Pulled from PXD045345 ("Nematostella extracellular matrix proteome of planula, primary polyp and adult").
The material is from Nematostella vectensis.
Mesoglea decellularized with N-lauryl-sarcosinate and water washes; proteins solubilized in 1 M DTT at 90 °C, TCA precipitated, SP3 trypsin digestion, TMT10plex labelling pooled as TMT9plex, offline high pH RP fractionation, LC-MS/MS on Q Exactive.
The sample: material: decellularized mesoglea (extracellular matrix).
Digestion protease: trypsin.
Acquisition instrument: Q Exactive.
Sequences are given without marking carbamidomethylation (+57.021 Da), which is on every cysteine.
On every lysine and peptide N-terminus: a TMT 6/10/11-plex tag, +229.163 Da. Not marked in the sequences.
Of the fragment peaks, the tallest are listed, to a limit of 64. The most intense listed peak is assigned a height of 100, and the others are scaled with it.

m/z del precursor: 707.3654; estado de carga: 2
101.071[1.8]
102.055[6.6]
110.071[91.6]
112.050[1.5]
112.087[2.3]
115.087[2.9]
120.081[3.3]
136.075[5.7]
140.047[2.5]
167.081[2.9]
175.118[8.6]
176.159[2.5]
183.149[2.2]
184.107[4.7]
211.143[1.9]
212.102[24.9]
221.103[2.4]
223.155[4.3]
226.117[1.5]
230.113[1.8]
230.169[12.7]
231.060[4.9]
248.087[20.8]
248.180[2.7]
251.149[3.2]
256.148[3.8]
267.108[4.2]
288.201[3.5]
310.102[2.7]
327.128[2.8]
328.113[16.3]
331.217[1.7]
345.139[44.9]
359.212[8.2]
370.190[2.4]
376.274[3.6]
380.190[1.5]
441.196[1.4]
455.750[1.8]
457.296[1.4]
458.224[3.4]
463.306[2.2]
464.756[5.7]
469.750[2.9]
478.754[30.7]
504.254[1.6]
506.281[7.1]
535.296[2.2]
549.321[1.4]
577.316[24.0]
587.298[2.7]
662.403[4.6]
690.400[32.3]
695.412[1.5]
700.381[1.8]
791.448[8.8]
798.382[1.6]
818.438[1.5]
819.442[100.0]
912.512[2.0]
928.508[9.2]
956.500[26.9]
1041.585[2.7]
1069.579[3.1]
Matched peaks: y2 at 248.087 | y3 at 345.139 | y4 at 458.224 | b1 at 359.212 | b2 at 506.281 | b3 at 577.316 | b4 at 690.400 | b5 at 819.442 | b6 at 956.500 | b6++ at 478.754 | b7 at 1069.579 | b7++ at 535.296 | y2-NH3 at 231.060 | y3-H2O at 327.128 | y3-NH3 at 328.113 | y4-NH3 at 441.196 | b6-H2O++ at 469.750 | a1 at 331.217 | a3 at 549.321 | a4 at 662.403 | a5 at 791.448 | a6 at 928.508 | a7 at 1041.585 | int. LP-CO at 183.149 | int. PN-CO at 184.107 | int. LP at 211.143 | int. PN at 212.102 | int. HL-CO at 223.155 | int. HL at 251.149 | int. EH at 267.108 | int. LEH at 380.190 | immonium E at 102.055 | immonium H at 110.071 | immonium F at 120.081 | tag ion at 230.169
Putative peptide: EFALEHLPND (99%)
Formula: C61[13C]4H97N14[15N]O20 | Cleavages seen: 8 of 9 | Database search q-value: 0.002 | Protein match: Citrate synthase (NEMVEDRAFT_v1g82156, A7RI62) | Position in protein: 330-339 | Precursor neutral mass: 1412.716 Da | Termini: one end was not made by the enzyme